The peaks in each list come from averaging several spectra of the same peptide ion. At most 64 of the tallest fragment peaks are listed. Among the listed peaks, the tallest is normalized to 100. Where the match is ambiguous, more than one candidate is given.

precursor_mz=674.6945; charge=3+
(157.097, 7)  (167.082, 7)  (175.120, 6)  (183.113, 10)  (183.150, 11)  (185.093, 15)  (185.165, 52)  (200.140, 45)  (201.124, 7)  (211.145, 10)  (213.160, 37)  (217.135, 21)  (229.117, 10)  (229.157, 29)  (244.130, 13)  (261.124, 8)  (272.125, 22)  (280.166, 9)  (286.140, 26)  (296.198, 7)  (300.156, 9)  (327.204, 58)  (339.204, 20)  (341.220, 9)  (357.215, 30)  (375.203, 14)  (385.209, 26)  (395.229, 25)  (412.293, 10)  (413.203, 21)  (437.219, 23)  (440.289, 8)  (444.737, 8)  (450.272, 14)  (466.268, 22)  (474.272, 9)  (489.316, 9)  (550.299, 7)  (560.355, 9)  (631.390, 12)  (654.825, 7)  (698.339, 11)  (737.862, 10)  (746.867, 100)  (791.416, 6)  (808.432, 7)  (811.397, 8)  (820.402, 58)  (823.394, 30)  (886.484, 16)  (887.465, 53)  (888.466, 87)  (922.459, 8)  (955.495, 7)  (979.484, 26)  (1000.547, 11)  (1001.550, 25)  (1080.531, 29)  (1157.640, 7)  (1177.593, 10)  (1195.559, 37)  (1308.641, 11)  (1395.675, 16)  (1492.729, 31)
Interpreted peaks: y4 at 489.316 | y5 at 560.355 | y6 at 631.390 | b2 at 213.160 | b3 at 327.204 | b4 at 440.289 | a2 at 185.165 | a4 at 412.293
Hits:
1. VLNIFPSIDTGVC(+31.99)AASVRK	90%
PTMs: dioxidation on C13; Formula: C88H148N24O28S; Matched intensity: 15%; Bonds covered: 6 of 18

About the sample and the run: Material from Escherichia coli was analysed. The experiment used HCD for fragmentation.